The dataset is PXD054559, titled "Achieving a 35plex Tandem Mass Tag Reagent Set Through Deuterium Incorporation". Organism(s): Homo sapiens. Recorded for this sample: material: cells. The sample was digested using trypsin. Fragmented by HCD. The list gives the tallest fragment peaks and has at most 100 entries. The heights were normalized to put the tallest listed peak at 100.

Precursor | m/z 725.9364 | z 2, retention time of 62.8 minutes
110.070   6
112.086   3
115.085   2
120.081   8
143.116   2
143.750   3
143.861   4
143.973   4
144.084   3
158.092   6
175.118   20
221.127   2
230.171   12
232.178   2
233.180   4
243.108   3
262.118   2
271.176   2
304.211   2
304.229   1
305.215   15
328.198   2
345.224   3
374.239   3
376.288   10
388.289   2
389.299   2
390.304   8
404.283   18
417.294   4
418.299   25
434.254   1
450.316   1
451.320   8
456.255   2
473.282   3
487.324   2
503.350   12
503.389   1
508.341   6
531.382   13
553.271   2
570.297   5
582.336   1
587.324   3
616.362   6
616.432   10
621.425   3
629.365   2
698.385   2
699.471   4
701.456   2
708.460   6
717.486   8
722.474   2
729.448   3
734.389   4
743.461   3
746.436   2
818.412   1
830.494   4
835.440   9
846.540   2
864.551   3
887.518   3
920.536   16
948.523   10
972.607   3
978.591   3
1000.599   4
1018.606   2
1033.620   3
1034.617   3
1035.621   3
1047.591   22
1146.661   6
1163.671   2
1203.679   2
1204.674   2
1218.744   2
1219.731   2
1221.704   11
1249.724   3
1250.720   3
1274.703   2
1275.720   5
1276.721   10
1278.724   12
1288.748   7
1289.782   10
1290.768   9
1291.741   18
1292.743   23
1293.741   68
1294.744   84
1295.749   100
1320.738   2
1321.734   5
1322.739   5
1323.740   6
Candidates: {"(tmtpro)-VVITFNQGLR": "99%"}
Modifications: a TMTpro tag on the N-terminus; Bond coverage: 9 of 9; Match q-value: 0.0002; Protein match: Acetyl-coenzyme A synthetase 2-like, mitochondrial (ACSS1, Q9NUB1); Protein's organism: Homo sapiens; Residues whose order the peaks leave open: none
Identified fragments: y1 (175.118), y3 (345.224), y4 (473.282), y5 (587.324), y6 (734.389), y7 (835.440), y8 (948.523), y9 (1047.591), b1 (404.283), b2 (503.350), b3 (616.432), b4 (717.486), b5 (864.551), b6 (978.591), b8 (1163.671), y1-NH3 (158.092), y2-NH3 (271.176), y3-NH3 (328.198), y4-NH3 (456.255), y5-NH3 (570.297), y7-NH3 (818.412), b4-H2O (699.471), b5-H2O (846.540), a1 (376.288), imm(R-NH3) (112.086), imm(F) (120.081), intact tag (305.215)